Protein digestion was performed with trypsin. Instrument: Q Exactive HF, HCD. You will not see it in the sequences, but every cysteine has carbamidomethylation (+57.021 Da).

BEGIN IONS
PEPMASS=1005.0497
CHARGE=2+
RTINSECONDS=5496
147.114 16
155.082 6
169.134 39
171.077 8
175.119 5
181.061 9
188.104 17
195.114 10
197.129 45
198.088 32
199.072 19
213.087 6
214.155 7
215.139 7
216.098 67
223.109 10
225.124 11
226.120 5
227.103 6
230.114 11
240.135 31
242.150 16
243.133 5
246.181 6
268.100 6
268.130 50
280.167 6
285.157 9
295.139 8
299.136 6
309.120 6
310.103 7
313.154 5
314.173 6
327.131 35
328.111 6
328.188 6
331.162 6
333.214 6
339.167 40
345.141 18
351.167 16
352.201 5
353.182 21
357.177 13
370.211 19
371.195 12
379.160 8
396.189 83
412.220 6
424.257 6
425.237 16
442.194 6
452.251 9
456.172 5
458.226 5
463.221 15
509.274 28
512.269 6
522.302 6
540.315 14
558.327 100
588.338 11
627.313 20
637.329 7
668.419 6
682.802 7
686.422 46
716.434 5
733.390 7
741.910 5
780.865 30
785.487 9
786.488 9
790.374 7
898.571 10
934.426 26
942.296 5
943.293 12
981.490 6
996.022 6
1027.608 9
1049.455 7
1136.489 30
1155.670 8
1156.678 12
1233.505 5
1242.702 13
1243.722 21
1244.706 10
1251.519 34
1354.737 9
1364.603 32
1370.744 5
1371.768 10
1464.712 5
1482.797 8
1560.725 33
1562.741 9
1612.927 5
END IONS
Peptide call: [+42.0106]-QVQLQQSGAELVKPGASVK
P(correct): 90%
Could also be: -
Modifications: acetylation on the N-terminus
Theoretical neutral mass: 2008.0953 Da
Error: -5.2 ppm
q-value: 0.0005
Fragment matches: y6 = 558.327; y7 = 686.422; a3 = 370.211; y1 = 147.114; a2 = 242.150; y6-H2O = 540.315; y13 = 1242.702; y9 = 898.571; y10 = 1027.608; y8 = 785.487; b1 = 171.077; y12 = 1155.670; y3 = 333.214; y2 = 246.181; y7-H2O = 668.419; y14 = 1370.744